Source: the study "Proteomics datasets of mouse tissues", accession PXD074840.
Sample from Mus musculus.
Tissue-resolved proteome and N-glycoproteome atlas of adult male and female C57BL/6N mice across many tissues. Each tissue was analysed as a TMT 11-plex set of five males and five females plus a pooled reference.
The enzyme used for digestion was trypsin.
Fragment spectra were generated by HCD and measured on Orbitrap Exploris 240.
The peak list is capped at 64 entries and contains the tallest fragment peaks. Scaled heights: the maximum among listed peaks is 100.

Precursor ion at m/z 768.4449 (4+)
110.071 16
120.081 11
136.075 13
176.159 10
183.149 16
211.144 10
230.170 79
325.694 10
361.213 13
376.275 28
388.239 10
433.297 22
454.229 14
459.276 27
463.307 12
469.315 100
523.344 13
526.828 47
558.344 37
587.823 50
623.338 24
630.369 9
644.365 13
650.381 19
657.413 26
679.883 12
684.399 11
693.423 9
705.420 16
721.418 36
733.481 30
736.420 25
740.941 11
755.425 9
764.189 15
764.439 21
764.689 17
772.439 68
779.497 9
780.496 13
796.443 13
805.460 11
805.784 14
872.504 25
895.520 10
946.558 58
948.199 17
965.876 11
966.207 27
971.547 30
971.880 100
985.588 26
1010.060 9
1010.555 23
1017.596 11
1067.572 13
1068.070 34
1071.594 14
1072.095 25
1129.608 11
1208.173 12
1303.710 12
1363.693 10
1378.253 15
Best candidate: (+229.16)-GTAVVNGEFK(+229.16)ELSLDDFK(+229.16)GK(+229.16)
Assignment confidence: very strong
Formula: C128[13C]16H232N28[15N]4O40 | Calculated mass: 3069.7522 Da | Bond coverage: 12 of 19 | Order taken from the database: G1-T2, N6-E8, F9-K10, S13-D15, F17-K18
Assigned peaks:
* 120.081 = Imm-F
* 230.170 = tag ion
* 376.275 = y1
* 388.239 = b2
* 433.297 = y2
* 459.276 = b3
* 469.315 = y4^2
* 526.828 = y5^2
* 558.344 = b4
* 657.413 = b5
* 684.399 = y8^2
* 705.420 = y12^3
* 740.941 = y9^2
* 764.189 = prec-NH3^4
* 764.439 = prec-NH3^4 iso1
* 764.689 = prec-NH3^4 iso2
* 805.460 = y10^2
* 1010.060 = b15^2
* 1067.572 = b16^2